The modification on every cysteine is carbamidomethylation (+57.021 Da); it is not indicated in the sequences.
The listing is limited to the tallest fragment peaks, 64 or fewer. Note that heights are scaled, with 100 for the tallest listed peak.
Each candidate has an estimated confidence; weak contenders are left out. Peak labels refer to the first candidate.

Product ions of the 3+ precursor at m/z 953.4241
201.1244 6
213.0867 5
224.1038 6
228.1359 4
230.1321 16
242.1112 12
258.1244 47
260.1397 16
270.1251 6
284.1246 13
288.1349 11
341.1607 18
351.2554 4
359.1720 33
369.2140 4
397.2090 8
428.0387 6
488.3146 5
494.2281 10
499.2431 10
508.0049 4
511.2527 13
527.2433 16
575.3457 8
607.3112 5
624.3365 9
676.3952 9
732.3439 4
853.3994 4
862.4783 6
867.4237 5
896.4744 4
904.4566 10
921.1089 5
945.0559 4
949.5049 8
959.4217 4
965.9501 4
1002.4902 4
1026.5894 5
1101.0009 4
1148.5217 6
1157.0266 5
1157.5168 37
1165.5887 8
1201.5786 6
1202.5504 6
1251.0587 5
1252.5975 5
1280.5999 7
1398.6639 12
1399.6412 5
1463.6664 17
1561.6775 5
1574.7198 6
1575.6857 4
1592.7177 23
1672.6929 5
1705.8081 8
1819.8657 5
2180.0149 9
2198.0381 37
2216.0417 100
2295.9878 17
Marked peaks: y(3) at 351.2554; y(4) at 488.3146; y(5) at 575.3457; y(6) at 676.3952; y(7) at 862.4783; y(8) at 949.5049; y(10) at 1165.5887; y(11) at 1280.5999; y(13) at 1561.6775; y(16)++ at 959.4217; y(20)++ at 1157.5168; b(2) at 258.1244; b(3) at 359.1720; y(13)-H3PO4 at 1463.6664; y(13)-H3PO4++ at 732.3439; y(14)-H3PO4 at 1592.7177; y(14)-H2O at 1672.6929; y(15)-H3PO4 at 1705.8081; y(15)-H3PO4++ at 853.3994; y(16)-H3PO4 at 1819.8657; y(18)-H3PO4++ at 1002.4902; y(20)-H3PO4 at 2216.0417; y(20)-H2O at 2295.9878; y(20)-H2O++ at 1148.5217; y(21)-H3PO4++ at 1201.5786; b(3)-H2O at 341.1607; b(4)-H2O at 527.2433; a(2) at 230.1321; internal TV at 201.1244; internal PD at 213.0867; internal LN at 228.1359; internal WT-CO at 260.1397; internal WT-H2O at 270.1251; internal PDA at 284.1246; internal WT at 288.1349; internal PDAL at 397.2090; internal PDALN at 511.2527; internal PDALNI at 624.3365
First choice: AWTWPDALNIENS[Phospho]DSESWTSHTVK[Label:2H(4)]
Confidence: high
Precursor error: -1.0 ppm
Cleavages seen: 13 of 23
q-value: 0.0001
Observed mass: 2857.250 Da
Residues whose order the peaks leave open: A1-W2, P5-L8, N9-E11, N12-S13, S15-E16, T22-K24

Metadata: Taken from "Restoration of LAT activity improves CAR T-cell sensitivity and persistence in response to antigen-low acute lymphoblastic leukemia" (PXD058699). Sampled organism(s): Homo sapiens. The digesting enzyme was trypsin. Acquisition instrument: Q Exactive HF-X. Multiply charged fragments may be listed at their singly charged m/z, since the data were charge-deconvoluted.